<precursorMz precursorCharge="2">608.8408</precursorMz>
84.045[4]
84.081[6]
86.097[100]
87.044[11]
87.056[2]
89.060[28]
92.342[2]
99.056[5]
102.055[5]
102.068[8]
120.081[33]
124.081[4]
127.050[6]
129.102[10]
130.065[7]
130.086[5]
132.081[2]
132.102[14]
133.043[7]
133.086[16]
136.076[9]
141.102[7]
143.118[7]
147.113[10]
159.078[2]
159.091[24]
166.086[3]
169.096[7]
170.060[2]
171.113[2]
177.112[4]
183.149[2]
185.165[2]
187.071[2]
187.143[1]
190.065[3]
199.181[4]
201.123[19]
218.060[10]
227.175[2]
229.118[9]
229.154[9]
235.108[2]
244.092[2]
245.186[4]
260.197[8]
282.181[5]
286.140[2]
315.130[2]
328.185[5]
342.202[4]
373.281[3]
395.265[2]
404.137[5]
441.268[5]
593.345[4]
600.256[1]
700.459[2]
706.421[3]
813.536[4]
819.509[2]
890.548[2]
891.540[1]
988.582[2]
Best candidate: C(cam)GWLDLVILK
Estimated confidence: low
Other contenders: C(cam)GWLDLVLIK [low]
Peaks accounted for, assuming the first:
84.045[4] unassigned
84.081[6] imm. K-NH3
86.097[100] imm. L/I
87.044[11] unassigned
87.056[2] unassigned
89.060[28] unassigned
92.342[2] unassigned
99.056[5] unassigned
102.055[5] unassigned
102.068[8] unassigned
120.081[33] unassigned
124.081[4] unassigned
127.050[6] unassigned
129.102[10] y(1)-H2O+
130.065[7] unassigned
130.086[5] y(1)-NH3+
132.081[2] unassigned
132.102[14] unassigned
133.043[7] a(1)+
133.086[16] unassigned
136.076[9] unassigned
141.102[7] unassigned
143.118[7] unassigned
147.113[10] y(1)+
159.078[2] unassigned
159.091[24] imm. W
166.086[3] unassigned
169.096[7] unassigned
170.060[2] unassigned
171.113[2] unassigned
177.112[4] unassigned
183.149[2] unassigned
185.165[2] unassigned
187.071[2] unassigned
187.143[1] unassigned
190.065[3] a(2)+
199.181[4] unassigned
201.123[19] unassigned
218.060[10] b(2)+
227.175[2] unassigned
229.118[9] unassigned
229.154[9] unassigned
235.108[2] unassigned
244.092[2] unassigned
245.186[4] unassigned
260.197[8] y(2)+
282.181[5] unassigned
286.140[2] unassigned
315.130[2] unassigned
328.185[5] internal-DLV
342.202[4] internal-LDL
373.281[3] y(3)+
395.265[2] unassigned
404.137[5] b(3)+
441.268[5] internal-LDLV
593.345[4] unassigned
600.256[1] unassigned
700.459[2] y(6)+
706.421[3] unassigned
813.536[4] y(7)+
819.509[2] unassigned
890.548[2] unassigned
891.540[1] unassigned
988.582[2] unassigned

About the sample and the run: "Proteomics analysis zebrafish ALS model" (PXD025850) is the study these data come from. The sample was prepared from Danio rerio. Sample conditions: material: whole larvae; time: 6 days post fertilization. Peptides were produced with trypsin as the protease. Mass spectrometer: Q Exactive.